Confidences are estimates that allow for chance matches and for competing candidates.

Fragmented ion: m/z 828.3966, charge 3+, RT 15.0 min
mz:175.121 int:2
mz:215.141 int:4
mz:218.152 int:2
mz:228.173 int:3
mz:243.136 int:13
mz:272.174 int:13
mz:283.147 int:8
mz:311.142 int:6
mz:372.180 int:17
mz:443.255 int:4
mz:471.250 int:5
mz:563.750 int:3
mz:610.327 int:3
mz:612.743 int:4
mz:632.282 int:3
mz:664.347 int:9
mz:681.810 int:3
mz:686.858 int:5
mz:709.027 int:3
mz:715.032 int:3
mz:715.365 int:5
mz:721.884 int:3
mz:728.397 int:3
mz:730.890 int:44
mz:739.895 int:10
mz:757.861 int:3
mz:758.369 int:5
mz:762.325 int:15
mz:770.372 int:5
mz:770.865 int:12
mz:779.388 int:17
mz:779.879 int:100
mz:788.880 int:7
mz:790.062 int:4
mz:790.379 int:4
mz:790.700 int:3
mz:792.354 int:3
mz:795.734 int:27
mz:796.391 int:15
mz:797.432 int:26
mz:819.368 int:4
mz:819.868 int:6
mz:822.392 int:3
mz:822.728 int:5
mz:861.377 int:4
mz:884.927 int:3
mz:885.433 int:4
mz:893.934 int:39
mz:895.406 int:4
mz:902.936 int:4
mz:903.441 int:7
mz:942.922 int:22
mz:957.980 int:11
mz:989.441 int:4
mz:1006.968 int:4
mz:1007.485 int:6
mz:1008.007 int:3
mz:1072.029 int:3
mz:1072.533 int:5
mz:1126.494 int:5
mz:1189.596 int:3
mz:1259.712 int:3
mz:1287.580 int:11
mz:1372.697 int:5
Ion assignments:
- y1, 175.121
- a2, 215.141
- b2, 243.136
- b3, 372.180
- a4, 443.255
- b4, 471.250
- y10-H3PO4(2+), 563.750
- y10(2+), 612.743
- y11-H3PO4(2+), 632.282
- y12-H3PO4(2+), 681.810
- y20(3+), 790.700
- y7, 792.354
- precursor-H3PO4(3+), 795.734
- b14-H3PO4(2+), 797.432
- precursor-H2O(3+), 822.392
- precursor-NH3(3+), 822.728
- y8-H3PO4, 861.377
- y16-H3PO4(2+), 893.934
- y16(2+), 942.922
- y17-H3PO4(2+), 957.980
- y9-H3PO4, 989.441
- y17(2+), 1006.968
- y19-H3PO4(2+), 1072.029
- y19-H3PO4(2+)+i, 1072.533
- y10-H3PO4, 1126.494
- b11, 1259.712
Likeliest peptide: LEEVKPVVEVHHQS(ph)EQESSGR, high, 98%
Bond coverage: 8 of 20 | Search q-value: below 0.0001 | Neutral mass: 2482.168 Da | Residues whose order the peaks leave open: P6-H11, H12-S14, E15-G20

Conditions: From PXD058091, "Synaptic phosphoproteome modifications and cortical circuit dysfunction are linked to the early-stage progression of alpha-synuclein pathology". The sample derives from Mus musculus. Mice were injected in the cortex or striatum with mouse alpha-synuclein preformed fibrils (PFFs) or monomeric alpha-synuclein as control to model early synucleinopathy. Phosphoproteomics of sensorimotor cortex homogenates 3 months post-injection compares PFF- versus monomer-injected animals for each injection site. Experimental condition: strain: C57; material: sensorimotor cortex homogenate; treatment: alpha-synuclein preformed fibrils; time: 3 months post-injection; extract: phosphopeptide enrichment (PolyMAC). The enzyme used for digestion was trypsin. Which instrument and fragmentation? Orbitrap Fusion Lumos and HCD.